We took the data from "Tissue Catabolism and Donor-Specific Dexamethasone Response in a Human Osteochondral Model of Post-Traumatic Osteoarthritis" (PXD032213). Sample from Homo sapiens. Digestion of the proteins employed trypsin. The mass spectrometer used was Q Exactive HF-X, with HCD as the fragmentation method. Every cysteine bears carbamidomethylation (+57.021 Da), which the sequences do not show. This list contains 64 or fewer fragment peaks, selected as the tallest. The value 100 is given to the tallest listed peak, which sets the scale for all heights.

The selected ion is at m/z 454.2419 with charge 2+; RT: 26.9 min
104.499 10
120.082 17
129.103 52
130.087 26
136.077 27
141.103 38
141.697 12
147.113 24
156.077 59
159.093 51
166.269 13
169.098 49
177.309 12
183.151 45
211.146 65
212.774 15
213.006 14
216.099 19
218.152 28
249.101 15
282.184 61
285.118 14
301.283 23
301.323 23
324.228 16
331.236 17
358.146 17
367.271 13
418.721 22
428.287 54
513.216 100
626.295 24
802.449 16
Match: APLIPMEH (prob. 99%)
Modified residues: none
Theoretical neutral mass: 906.4633 Da
Precursor error: +6.5 ppm
Bonds covered: 6 of 7
Source protein: SPARC (SPARC, P09486)
Protein positions: 257-264
Taxon: Homo sapiens
Observed mass: 906.469 Da
Peptide ends: one end was not made by the enzyme
Peak annotations: y1 = 156.077, y2 = 285.118, y4 = 513.216, y5 = 626.295, y7++ = 418.721, b2 = 169.098, b3 = 282.184, a2 = 141.103, int. PLI = 324.228, int. PME = 358.146